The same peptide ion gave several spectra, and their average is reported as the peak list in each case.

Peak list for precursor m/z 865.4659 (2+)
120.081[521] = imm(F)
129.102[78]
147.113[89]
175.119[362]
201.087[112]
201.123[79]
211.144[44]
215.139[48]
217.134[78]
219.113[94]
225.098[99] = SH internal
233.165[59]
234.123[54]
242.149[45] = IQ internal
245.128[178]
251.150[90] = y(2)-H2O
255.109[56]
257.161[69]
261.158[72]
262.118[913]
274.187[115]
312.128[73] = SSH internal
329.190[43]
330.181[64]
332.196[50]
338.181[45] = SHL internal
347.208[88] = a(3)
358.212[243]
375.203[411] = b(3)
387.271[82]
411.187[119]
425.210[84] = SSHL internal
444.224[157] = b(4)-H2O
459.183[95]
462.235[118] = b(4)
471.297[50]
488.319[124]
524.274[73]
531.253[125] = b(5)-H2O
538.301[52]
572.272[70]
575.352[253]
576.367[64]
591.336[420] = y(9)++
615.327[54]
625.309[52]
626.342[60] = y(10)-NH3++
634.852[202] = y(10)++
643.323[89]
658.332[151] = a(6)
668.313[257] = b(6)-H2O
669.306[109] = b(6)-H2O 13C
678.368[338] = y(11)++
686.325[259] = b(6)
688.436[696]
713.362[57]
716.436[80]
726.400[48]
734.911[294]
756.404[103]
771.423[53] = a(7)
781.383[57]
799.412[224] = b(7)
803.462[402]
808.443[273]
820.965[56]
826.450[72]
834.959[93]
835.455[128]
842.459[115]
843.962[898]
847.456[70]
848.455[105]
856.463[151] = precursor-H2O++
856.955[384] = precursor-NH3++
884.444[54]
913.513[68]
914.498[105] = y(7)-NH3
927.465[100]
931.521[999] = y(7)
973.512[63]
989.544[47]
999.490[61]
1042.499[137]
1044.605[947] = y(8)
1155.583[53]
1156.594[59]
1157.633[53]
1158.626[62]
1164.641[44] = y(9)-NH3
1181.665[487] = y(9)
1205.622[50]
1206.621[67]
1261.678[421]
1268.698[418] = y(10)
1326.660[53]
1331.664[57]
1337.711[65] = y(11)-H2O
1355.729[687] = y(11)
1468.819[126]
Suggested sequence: FVQSSHLIQHQRIH
Chance of being right: 0.85
Modified residues: none
Formula: C77H120N26O20
Intensity explained: 47%
Backbone bonds with an ion: 5 of 13
Residues the ladder does not order: F1-Q3, I8-H14

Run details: Sample: Mus musculus. The method of fragmentation was HCD.